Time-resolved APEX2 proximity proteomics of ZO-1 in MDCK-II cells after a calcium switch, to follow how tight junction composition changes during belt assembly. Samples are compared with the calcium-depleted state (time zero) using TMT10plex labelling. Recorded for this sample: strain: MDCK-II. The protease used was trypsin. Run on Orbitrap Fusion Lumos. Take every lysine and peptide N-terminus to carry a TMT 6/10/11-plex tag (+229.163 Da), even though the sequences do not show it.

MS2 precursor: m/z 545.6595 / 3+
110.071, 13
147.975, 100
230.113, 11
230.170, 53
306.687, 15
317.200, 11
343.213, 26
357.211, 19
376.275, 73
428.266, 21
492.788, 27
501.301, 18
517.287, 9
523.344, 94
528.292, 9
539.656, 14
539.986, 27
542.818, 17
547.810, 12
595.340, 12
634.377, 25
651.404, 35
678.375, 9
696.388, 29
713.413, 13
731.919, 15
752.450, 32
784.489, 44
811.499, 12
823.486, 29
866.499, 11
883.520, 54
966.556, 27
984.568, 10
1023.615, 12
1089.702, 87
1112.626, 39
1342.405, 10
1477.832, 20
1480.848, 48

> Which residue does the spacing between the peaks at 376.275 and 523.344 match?
The interval measures 147.069 and matches phenylalanine (F), residue mass 147.068.

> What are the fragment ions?
- 376.275: y1
- 523.344: y2
- 651.404: y3
- 752.450: y4
- 823.486: y5
- 306.687: b3(2+)
- 713.413: b4
- 357.211: b4(2+)
- 883.520: b6
- 984.568: b7
- 492.788: b7(2+)
- 1112.626: b8
- 634.377: y3-NH3
- 595.340: b3-NH3
- 696.388: b4-NH3
- 866.499: b6-NH3
- 966.556: b7-H2O
- 547.810: b8-H2O(2+)
- 539.656: parent-H2O(3+)
- 539.986: parent-NH3(3+)
- 230.113: int. TQ
- 230.170: intact tag

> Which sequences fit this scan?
{"RPETVATQFK": 0.99}

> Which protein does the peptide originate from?
Unconventional myosin-Ic (MYO1C, A0A8I3RXY6), residues 638 to 647; number of other genes with the same peptide: 5.